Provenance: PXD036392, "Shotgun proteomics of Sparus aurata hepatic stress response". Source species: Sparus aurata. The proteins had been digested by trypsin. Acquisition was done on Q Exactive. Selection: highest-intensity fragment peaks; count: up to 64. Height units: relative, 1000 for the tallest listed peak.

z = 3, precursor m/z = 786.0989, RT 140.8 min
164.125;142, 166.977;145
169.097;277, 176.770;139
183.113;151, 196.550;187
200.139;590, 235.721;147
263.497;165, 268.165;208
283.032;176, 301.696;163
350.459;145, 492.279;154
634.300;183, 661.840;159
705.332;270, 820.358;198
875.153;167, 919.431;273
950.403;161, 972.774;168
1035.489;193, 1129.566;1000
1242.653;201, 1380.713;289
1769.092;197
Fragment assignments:
ion	m/z
y5	705.332
y6	820.358
y7	919.431
y9	1129.566
y10	1242.653
a2	200.139
internal PA	169.097
internal PAV	268.165
Putative peptide: NLPAVLQQIHLPIVDEQIC(+57.02)R
Posterior probability: 90%
Close rivals: none close
Mods: carbamidomethylation on C19
Molecular formula: C104H174N30O30S
Monoisotopic mass: 2355.2733 Da
Precursor mass error: +0.7 ppm
Bonds covered: 5 of 19
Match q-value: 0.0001